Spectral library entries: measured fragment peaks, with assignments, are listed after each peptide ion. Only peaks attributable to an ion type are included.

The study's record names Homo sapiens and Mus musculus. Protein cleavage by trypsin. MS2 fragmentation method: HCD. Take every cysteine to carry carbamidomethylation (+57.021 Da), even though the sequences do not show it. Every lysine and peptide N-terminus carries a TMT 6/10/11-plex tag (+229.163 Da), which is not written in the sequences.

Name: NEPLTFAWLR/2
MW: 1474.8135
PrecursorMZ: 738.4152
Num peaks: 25
120.080 16 F immonium
158.092 6 y1-NH3
159.090 17 W immonium
175.117 30 y1
230.169 100 tag ion
271.175 8 y2-NH3
316.219 5 a1
344.212 20 b1
445.259 18 a2
457.251 12 y3-NH3
473.253 34 b2
474.275 5 y3
545.316 5 y4
683.387 9 b4
729.412 7 prec-H2O^2
729.905 13 prec-NH3^2
766.431 8 b5-H2O
784.444 12 b5
931.500 10 b6
974.550 4 a7
986.540 5 y8-NH3
1002.544 28 b7
1003.568 47 y8
1132.601 8 y9
1301.696 5 b9
Confidence in the match: very strong